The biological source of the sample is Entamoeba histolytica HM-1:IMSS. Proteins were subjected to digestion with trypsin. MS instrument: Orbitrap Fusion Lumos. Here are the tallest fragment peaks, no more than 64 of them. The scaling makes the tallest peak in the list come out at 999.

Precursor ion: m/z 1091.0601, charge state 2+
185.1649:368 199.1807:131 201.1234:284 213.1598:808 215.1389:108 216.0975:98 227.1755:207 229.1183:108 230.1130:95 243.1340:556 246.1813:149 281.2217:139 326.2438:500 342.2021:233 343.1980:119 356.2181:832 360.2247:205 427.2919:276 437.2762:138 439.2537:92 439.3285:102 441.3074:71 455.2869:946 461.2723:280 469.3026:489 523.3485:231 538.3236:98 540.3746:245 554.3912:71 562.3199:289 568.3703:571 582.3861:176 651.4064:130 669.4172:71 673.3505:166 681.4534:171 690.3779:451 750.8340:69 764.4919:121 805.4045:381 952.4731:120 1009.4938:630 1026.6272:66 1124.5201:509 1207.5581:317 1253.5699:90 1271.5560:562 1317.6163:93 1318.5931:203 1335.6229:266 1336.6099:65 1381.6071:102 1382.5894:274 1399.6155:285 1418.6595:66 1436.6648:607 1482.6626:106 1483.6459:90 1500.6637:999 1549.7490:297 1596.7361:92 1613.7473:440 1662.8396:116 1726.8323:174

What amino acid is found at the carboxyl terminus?
K = lysine.

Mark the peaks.
246.1813 -> y2, 360.2247 -> y3, 461.2723 -> y4, 562.3199 -> y5, 690.3779 -> y6, 805.4045 -> y7, 952.4731 -> y8, 1009.4938 -> y9, 1124.5201 -> y10, 1271.5560 -> y11, 1399.6155 -> y12, 1500.6637 -> y13, 750.8340 -> y13++, 1613.7473 -> y14, 1726.8323 -> y15, 213.1598 -> b2, 326.2438 -> b3, 455.2869 -> b4, 568.3703 -> b5, 681.4534 -> b6, 343.1980 -> y3-NH3, 673.3505 -> y6-NH3, 1207.5581 -> y11-CH4SO, 1335.6229 -> y12-CH4SO, 1381.6071 -> y12-H2O, 1382.5894 -> y12-NH3, 1436.6648 -> y13-CH4SO, 1482.6626 -> y13-H2O, 1483.6459 -> y13-NH3, 1549.7490 -> y14-CH4SO, 1662.8396 -> y15-CH4SO, 437.2762 -> b4-H2O, 764.4919 -> b7-H2O, 185.1649 -> a2, 427.2919 -> a4, 540.3746 -> a5, 199.1807 -> int(LL-CO), 215.1389 -> int(LT), 216.0975 -> int(TN), 227.1755 -> int(LL), 230.1130 -> int(TQ), 243.1340 -> int(LE), 356.2181 -> int(LLE), 469.3026 -> int(LLEL)

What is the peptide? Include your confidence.
VLLELLTQM(+15.99)DGFDQTTNVK
P(correct): 99%

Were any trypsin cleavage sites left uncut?
Missed cleavages: none.

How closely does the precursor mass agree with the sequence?
Calculated m/z 1091.0590 implies an error of +1.0 ppm.

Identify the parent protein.
26s proteasome subunit P45 family protein, putative (EHI_177320, C4LY36), residues 259 to 277.

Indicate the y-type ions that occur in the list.
y2, y3, y4, y5, y6, y7, y8, y9, y10, y11, y12, y13, y14 and y15.